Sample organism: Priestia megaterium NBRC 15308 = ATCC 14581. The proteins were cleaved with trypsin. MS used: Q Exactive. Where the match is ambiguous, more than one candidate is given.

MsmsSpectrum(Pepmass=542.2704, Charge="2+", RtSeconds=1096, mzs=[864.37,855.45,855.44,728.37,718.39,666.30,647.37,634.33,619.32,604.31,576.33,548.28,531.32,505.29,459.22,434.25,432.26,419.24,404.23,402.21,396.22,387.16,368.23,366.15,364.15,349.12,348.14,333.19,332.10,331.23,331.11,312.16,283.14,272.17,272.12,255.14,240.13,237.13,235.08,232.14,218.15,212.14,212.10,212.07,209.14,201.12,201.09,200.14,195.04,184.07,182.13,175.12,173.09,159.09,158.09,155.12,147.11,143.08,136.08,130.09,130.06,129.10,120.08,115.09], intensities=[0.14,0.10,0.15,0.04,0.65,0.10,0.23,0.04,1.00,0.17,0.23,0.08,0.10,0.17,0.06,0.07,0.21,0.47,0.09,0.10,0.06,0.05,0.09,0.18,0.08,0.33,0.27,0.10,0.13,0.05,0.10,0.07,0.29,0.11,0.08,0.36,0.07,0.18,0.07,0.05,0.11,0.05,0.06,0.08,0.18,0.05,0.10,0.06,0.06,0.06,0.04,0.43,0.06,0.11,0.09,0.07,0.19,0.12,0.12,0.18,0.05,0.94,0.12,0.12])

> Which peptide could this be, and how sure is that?
NNHVAEFPR [99%]

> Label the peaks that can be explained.
120.08	immonium F
158.09	y1-NH3
173.09	internal AE-CO
175.12	y1
201.09	internal AE
209.14	internal HV-CO
212.07	b2-NH3
237.13	internal HV
255.14	y2-NH3
272.17	y2
348.14	b3-H2O
349.12	b3-NH3
366.15	b3
402.21	y3-NH3
419.24	y3
548.28	y4
619.32	y5
718.39	y6
855.45	y7

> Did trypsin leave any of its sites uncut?
None were missed.

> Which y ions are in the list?
y1, y2, y3, y4, y5, y6 and y7.

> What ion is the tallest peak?
The ion y5 gives the peak at m/z 619.32; it corresponds to the last 5 residues (AEFPR), charge 1+.